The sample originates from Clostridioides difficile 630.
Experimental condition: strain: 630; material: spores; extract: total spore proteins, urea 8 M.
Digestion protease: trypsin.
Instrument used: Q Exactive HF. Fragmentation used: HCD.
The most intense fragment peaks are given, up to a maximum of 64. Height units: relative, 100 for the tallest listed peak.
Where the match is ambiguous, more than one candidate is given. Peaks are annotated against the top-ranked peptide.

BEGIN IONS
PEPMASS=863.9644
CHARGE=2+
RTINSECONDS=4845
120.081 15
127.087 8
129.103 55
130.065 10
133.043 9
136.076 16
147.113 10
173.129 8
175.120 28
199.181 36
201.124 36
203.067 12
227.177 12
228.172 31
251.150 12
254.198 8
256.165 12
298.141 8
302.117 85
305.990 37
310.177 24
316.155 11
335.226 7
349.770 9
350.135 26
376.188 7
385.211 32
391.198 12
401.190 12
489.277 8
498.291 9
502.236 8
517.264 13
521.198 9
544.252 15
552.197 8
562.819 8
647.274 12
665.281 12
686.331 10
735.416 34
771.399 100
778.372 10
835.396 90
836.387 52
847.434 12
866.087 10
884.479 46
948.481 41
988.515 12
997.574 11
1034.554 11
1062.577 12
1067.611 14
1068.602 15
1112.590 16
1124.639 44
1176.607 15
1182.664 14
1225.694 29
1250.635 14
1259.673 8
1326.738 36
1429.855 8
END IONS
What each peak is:
147.113  y1 +K
517.264  y5
1067.611  y10
1124.639  y11 +G
562.819  y11^2
1225.694  y12 +T
1326.738  y13 +T
302.117  b2 +[+27.9949]-IC[+57.0215]
401.190  b3 +V
502.236  b4 +T
129.103  y1-18
133.043  imm C(cam)
Rank 1: [+27.9949]-IC[+57.0215]VTTGPAIRIPGTDK
Reliability: uncertain, 40%
Neutral mass: 1725.914 Da